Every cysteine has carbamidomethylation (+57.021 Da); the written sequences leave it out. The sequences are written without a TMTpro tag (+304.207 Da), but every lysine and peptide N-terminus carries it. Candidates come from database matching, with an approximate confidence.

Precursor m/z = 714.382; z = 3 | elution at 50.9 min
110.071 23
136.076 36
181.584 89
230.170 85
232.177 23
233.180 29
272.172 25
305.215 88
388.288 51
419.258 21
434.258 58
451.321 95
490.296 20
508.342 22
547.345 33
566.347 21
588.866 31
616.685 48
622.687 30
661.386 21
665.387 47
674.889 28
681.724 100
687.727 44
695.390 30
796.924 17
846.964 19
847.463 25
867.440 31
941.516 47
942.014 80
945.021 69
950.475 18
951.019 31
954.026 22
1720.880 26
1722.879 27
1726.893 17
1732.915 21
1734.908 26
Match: EINKT[Phospho]GDEDK
Estimated confidence: high
Mods: phosphorylation on T5; Molecular formula: C70[13C]21H153N16[15N]6O33P; Bonds covered: 7 of 9; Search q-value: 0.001; Stretches of unproven order: K4-T5, G6-D7
Identified fragments:
110.071 23 unknown
136.076 36 unknown
181.584 89 unknown
230.170 85 unknown
232.177 23 unknown
233.180 29 unknown
272.172 25 unknown
305.215 88 tag ion
388.288 51 unknown
419.258 21 unknown
434.258 58 b1
451.321 95 y1
490.296 20 unknown
508.342 22 unknown
547.345 33 b2
566.347 21 y2
588.866 31 b5-H3PO4^2
616.685 48 unknown
622.687 30 unknown
661.386 21 b3
665.387 47 unknown
674.889 28 b7-H3PO4^2
681.724 100 precursor-H3PO4^3
687.727 44 unknown
695.390 30 y3
796.924 17 b9-H3PO4^2
846.964 19 unknown
847.463 25 unknown
867.440 31 y5
941.516 47 unknown
942.014 80 unknown
945.021 69 unknown
950.475 18 y6-H3PO4
951.019 31 unknown
954.026 22 unknown
1720.880 26 unknown
1722.879 27 unknown
1726.893 17 unknown
1732.915 21 unknown
1734.908 26 unknown

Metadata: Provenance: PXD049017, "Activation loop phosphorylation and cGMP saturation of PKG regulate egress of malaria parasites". The specimen is from Plasmodium falciparum 3D7. Conditions of this sample: strain: 3D7; material: schizonts; treatment: compound 2 for 2 h then washout for 15 min; extract: phosphopeptides (SMOAC TiO2 and Fe-NTA), high pH reversed-phase fraction; tmt mix: PKG-GFP control, pkg T695A and pkg T695E lines (rapamycin treated), 3 biological x 2 technical replicates; fraction: 4. The proteins were cleaved with trypsin. Spectra were acquired by HCD fragmentation; the instrument was Orbitrap Eclipse.